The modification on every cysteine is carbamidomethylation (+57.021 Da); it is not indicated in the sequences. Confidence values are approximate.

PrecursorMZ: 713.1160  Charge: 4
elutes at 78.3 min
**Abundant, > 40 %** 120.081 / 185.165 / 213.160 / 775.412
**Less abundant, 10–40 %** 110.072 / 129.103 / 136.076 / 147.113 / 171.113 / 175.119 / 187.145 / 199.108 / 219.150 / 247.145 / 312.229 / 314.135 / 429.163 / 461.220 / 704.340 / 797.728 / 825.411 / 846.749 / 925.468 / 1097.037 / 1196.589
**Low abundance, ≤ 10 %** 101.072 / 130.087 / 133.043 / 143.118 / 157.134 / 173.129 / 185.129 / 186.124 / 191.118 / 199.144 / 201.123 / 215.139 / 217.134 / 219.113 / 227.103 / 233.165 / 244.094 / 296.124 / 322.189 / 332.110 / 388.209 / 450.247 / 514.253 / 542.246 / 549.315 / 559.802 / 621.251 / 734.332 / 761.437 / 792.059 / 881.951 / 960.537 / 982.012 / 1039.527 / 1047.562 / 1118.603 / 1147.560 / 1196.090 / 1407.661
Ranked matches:
* LVVFPTDDISLK[GG]CEASGKPEVQFR [firm]
Calculated monoisotopic mass: 2848.4429 Da | Precursor mass error: -2.8 ppm | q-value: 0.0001 | Protein: Neural cell adhesion molecule L1 (L1CAM, P32004) | Position in protein: 45-68 | Taxon: Homo sapiens | Measured neutral mass: 2848.435 Da
Labelled peaks:
* 185.165 = a2
* 213.160 = b2
* 120.081 = imm F
* 775.412 = y6
* 797.728 = y20 3+
* 219.150 = int VF-CO
* 429.163 = int PTDD
* 925.468 = y15 2+
* 312.229 = b3
* 171.113 = int PT-CO
* 175.119 = y1
* 199.108 = int PT
* 247.145 = int VF
* 825.411 = y13 2+
* 704.340 = y12 2+
* 1196.589 = y20 2+ isotope
* 314.135 = int PTD
* 846.749 = y21 3+
* 1097.037 = y18 2+
* 881.951 = y14 2+
* 1047.562 = y9
* 1147.560 = y19 2+
* 1196.090 = y20 2+
* 960.537 = y8
* 549.315 = y4
* 296.124 = int PTD-H2O
* 542.246 = int PTDDI
* 201.123 = int IS
* 173.129 = int IS-CO
* 982.012 = y16 2+
* 101.072 = imm Q
* 133.043 = imm C(cam)
* 227.103 = int PE
* 1118.603 = y10
* 1407.661 = y12
* 388.209 = y6 2+
* 332.110 = int TDD
* 199.144 = int VV
* 1039.527 = y17 2+
* 186.124 = int GK
* 450.247 = y3
* 322.189 = y2
* 559.802 = y10 2+

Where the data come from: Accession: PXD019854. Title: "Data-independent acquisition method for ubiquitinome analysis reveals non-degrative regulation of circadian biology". Sample: Homo sapiens. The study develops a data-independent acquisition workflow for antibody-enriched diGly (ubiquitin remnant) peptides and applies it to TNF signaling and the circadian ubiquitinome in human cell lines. The peptides come from proteins digested with trypsin. Fragmentation was carried out by HCD, with Q Exactive as the instrument.